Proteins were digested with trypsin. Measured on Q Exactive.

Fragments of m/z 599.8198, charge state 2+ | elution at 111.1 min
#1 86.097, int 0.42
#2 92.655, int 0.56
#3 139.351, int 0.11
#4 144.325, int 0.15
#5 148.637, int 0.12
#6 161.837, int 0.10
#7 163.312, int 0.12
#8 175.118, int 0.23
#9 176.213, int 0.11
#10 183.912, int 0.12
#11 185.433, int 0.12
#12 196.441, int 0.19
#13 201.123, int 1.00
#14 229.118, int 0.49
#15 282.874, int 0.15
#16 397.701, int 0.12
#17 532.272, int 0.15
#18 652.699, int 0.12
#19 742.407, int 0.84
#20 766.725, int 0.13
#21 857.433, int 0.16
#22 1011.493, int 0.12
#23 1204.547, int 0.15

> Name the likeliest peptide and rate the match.
DLLDPIIEDR
Certainty: very strong
Close rivals: -

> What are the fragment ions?
175.12 [y1]; 532.27 [y4]; 742.41 [y6]; 857.43 [y7]; 229.12 [b2]; 201.12 [a2]; 86.10 [immonium L/I]

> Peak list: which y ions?
y1, y4, y6 and y7.

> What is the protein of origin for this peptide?
creatine kinase (CKB, A0A671XBF3), residues 93 to 102.

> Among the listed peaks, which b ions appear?
b2.